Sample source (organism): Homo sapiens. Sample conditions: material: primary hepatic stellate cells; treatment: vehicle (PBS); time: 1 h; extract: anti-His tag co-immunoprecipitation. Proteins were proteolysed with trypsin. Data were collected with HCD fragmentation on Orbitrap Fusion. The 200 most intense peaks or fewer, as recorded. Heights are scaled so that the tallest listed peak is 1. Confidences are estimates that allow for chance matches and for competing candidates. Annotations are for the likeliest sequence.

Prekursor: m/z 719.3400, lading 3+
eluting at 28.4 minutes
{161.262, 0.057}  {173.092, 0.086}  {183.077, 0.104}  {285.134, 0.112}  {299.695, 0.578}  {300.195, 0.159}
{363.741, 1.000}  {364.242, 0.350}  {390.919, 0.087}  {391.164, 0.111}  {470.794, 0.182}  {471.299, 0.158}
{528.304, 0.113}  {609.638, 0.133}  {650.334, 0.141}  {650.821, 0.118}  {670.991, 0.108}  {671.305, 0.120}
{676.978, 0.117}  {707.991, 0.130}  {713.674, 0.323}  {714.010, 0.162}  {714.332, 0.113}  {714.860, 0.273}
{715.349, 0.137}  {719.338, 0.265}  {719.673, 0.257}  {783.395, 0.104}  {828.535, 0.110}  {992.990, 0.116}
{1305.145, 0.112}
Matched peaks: y6^2 = 363.741; y8^2 +VD = 470.794; y9^2 +D = 528.304; y11^2 +ED = 650.334; y12^2 +E = 714.860; y13^2 +H = 783.395; y15^3 +NF = 609.638; b2-H2O = 183.077; a2 = 173.092; prec-NH3^3 = 713.674; prec^3 = 719.338; internal-FH = 285.134; internal-ENF = 391.164; y6^2 iso1 = 364.242; y8^2 iso1 = 471.299; prec-NH3^3 iso1 = 714.010; prec^3 iso1 = 719.673
Suggested sequence: EAENFHEEDDVDVRPARK - good, 90%
Mods: none; Elemental formula: C90H138N28O34; Error: +2.4 ppm; Explained intensity: 65%; From protein: Nexilin (NEXN, Q0ZGT2); Position in protein: 485-502; Protein's organism: Homo sapiens; Neutral mass: 2154.998 Da; Order taken from the database: E1-E3, N4-F5, E8-D9, V11-D12, V13-K18